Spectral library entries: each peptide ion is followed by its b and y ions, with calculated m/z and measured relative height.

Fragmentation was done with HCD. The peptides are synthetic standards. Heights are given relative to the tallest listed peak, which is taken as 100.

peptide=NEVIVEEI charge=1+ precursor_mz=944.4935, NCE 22
244.093=10 [b2],
343.161=65 [b3],
456.245=100 [b4],
489.255=20 [y4],
555.314=69 [b5],
602.340=16 [y5],
684.356=66 [b6],
813.399=62 [b7]

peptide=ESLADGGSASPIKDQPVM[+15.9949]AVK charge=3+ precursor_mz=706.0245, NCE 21
147.113=4 [y1],
217.082=12 [b2],
246.181=1 [y2],
330.166=13 [b3],
330.691=6 [y6 2+],
401.203=9 [b4],
516.230=4 [b5],
516.281=4 [y9 2+],
563.322=1 [y5],
573.251=2 [b6],
621.350=15 [y11 2+],
660.375=20 [y6],
664.866=18 [y12 2+],
728.849=3 [b15 2+],
743.900=13 [y14 2+],
772.411=23 [y15 2+],
788.433=2 [y7],
800.922=83 [y16 2+],
858.435=100 [y17 2+],
893.954=58 [y18 2+],
903.460=4 [y8],
950.496=17 [y19 2+],
994.012=2 [y20 2+]

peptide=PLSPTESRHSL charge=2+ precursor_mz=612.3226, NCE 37
110.071=7 [H immonium],
211.144=66 [b2],
219.134=5 [y2],
298.176=36 [b3],
356.193=8 [y3],
463.738=27 [y8 2+],
507.254=11 [y9 2+],
599.326=25 [y5],
728.369=12 [y6],
829.416=28 [y7],
926.469=100 [y8],
1013.501=88 [y9],
1126.585=26 [y10]